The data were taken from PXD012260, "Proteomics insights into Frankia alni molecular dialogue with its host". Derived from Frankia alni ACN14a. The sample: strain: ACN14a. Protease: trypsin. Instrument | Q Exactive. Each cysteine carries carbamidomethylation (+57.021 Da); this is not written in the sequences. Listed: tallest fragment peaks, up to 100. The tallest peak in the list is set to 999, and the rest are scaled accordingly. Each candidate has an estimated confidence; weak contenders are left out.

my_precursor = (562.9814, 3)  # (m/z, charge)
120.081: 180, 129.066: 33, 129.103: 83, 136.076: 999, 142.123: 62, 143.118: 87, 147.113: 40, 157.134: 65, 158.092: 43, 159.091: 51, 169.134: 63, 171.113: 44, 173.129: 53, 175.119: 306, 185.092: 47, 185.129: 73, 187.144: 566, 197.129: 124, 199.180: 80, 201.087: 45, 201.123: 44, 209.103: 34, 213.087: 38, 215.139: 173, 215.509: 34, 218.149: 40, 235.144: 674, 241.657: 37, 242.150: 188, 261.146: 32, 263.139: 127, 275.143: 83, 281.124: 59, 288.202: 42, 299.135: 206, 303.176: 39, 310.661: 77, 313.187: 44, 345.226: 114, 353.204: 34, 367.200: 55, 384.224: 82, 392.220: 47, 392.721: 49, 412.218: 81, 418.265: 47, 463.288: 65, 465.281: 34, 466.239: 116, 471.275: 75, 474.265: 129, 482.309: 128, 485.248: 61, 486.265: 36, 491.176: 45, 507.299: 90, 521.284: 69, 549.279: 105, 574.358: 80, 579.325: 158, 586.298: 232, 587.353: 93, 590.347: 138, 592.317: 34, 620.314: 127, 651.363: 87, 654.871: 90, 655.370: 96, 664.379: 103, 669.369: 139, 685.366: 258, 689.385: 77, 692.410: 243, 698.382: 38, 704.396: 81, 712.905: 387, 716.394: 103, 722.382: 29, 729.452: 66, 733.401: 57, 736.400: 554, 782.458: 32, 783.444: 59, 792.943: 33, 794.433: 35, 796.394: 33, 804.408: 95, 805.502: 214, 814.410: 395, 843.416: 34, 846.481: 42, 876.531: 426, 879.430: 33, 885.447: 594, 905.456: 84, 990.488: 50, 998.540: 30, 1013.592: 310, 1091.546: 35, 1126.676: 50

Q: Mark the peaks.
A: {"175.119": "y1 +R", "303.176": "y2 +Q", "466.239": "y3 +Y", "579.325": "y4 +L", "692.410": "y5 +L", "805.502": "y6 +I", "876.531": "y7 +A", "1013.592": "y8 +H", "507.299": "y8++", "1126.676": "y9 +L", "664.379": "y11++ +SN", "712.905": "y12++ +P", "794.433": "y13++ +Y", "263.139": "b2 +VY", "158.092": "y1-NH3", "655.370": "y11-H2O++", "704.396": "y12-NH3++", "235.144": "a2", "281.124": "internal PSN-H2O", "299.135": "internal PSN", "412.218": "internal PSNL", "549.279": "internal PSNLH", "620.314": "internal PSNLHA", "136.076": "immonium Y"}

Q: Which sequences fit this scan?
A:
- VYPSNLHAILLYQR | almost certain, 99%
Further peaks fit a co-eluting peptide: GAIAEVTFRY/2 at m/z 563.80, with b2 129.066, b3 242.150, b4 313.187, y3 485.248, y4 586.298, y5 685.366, y6 814.410, y7 885.447